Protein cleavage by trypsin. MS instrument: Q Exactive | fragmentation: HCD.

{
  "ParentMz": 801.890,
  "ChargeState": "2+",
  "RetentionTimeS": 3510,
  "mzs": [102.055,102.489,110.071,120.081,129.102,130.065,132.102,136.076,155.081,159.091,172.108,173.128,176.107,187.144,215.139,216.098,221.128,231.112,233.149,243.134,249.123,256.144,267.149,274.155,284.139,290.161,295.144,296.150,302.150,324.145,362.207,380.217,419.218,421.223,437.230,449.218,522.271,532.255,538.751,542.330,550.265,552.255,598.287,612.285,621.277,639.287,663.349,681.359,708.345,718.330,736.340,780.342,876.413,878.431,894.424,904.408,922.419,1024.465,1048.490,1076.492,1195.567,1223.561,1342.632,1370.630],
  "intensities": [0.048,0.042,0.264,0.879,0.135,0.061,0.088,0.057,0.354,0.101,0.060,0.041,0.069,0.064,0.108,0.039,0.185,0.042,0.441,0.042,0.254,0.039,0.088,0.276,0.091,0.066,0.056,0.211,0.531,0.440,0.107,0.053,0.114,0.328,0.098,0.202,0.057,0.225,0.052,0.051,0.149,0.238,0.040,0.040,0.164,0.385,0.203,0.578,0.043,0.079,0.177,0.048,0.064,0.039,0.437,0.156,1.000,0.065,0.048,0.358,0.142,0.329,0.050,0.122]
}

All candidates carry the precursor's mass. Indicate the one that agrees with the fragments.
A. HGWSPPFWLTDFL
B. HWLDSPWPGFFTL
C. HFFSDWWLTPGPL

B: HWLDSPWPGFFTL. The counts of b and y ions that match are 2 for A, 15 for B and 2 for C.

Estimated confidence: 0.99
Peak identities: 110.07 immonium H | 120.08 immonium F | 132.10 y1 | 155.08 internal PG | 159.09 immonium W | 215.14 y2-H2O | 221.13 internal FT-CO | 231.11 internal FT-H2O | 233.15 y2 | 249.12 internal FT | 256.14 internal PW-CO | 267.15 internal FF-CO | 284.14 internal PW | 295.14 internal FF | 296.15 a2 | 302.15 internal PGF | 324.15 b2 | 362.21 y3-H2O | 380.22 y3 | 419.22 b3-H2O | 437.23 b3 | 449.22 internal PGFF | 538.75 b9++ | 550.27 internal PGFFT | 552.26 b4 | 612.29 b10++ | 621.28 b5-H2O | 639.29 b5 | 663.35 y6-H2O | 681.36 y6 | 708.35 a6 | 718.33 b6-H2O | 736.34 b6 | 894.42 a7 | 904.41 b7-H2O | 922.42 b7 | 1076.49 b9 | 1195.57 a10 | 1223.56 b10 | 1342.63 a11 | 1370.63 b11